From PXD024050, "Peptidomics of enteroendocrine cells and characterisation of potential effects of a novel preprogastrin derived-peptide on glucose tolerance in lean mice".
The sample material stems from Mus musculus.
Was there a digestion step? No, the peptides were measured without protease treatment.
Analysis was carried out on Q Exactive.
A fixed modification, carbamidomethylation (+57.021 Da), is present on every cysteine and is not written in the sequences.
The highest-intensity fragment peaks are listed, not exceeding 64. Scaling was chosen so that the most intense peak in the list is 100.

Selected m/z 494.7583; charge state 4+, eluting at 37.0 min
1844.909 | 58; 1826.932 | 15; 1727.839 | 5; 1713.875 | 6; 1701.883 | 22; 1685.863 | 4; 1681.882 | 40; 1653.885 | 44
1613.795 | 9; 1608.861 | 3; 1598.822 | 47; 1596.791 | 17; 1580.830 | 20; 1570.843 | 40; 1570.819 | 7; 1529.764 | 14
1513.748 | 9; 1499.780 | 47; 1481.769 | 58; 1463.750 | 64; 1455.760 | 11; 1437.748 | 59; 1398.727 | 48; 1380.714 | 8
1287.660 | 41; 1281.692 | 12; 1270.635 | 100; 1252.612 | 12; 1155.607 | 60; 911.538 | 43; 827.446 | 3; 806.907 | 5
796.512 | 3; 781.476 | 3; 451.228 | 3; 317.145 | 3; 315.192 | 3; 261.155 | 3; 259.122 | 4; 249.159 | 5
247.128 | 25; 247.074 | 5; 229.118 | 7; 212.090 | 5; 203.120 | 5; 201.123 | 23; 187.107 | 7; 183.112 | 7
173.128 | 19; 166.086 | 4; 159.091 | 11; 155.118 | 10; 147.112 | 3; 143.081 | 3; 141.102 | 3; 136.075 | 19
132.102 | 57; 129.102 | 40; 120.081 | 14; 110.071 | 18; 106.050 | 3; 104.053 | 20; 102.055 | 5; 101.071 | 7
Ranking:
1) LRRIKEDEDDKTVMDL	firm, 99%
PTMs: none
Monoisotopic mass: 1975.0044 Da
Precursor error: -0.2 ppm
Share of listed intensity explained: 49%
Cleavages seen: 8 of 15
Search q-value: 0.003
Interpreted peaks: 102.055 -> imm. E; 104.053 -> imm. M; 132.102 -> y1; 173.128 -> internal-TV-CO; 183.112 -> internal-TV-H2O; 201.123 -> internal-TV; 229.118 -> y2-H2O; 247.074 -> internal-MD; 247.128 -> y2; 796.512 -> b6; 911.538 -> b7; 1155.607 -> b9; 1252.612 -> b10-H2O; 1270.635 -> b10; 1380.714 -> b11-H2O; 1398.727 -> b11; 1481.769 -> b12-H2O; 1499.780 -> b12; 1580.830 -> b13-H2O; 1844.909 -> b15